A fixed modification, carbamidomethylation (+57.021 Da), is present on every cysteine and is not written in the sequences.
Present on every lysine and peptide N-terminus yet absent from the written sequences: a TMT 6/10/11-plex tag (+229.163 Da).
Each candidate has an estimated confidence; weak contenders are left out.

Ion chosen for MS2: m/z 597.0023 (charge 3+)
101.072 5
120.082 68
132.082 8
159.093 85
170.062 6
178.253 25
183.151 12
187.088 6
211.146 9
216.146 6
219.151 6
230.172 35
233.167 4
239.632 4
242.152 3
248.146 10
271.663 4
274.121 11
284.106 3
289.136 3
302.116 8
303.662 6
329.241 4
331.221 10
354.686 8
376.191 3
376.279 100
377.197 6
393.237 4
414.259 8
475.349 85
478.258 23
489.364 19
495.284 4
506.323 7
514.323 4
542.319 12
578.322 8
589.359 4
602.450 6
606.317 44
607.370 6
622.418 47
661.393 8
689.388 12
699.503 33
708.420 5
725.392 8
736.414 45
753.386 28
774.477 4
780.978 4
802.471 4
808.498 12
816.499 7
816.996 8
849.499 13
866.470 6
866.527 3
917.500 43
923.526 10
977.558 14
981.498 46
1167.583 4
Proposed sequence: TM(+15.99)QFLDWFVK - 0.99
Precursor mass error: +9.2 ppm; Backbone bonds with an ion: 9 of 9; Taxon: Desulfitobacterium hafniense; Order taken from the database: none
Peak annotations:
  101.072 immonium Q
  120.082 immonium F
  159.093 immonium W
  230.172 intact tag
  274.121 int(DW-CO)
  302.116 int(DW)
  331.221 b1
  376.191 int(FLD)
  376.279 y1
  414.259 b2-CH4SO
  475.349 y2
  478.258 b2
  542.319 b3-CH4SO
  578.322 a3
  606.317 b3
  622.418 y3
  689.388 b4-CH4SO
  725.392 a4
  753.386 b4
  802.471 b5-CH4SO
  808.498 y4
  866.470 b5
  917.500 b6-CH4SO
  923.526 y5
  981.498 b6
  1167.583 b7

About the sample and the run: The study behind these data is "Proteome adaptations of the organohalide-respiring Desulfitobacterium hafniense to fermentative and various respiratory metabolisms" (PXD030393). The sample originates from Desulfitobacterium hafniense DCB-2. The sample: strain: DCB-2; material: cells; extract: OFF-Gel peptide fraction; fraction: 07. The proteins were cleaved with trypsin. Which instrument and fragmentation? Orbitrap Fusion Lumos and HCD.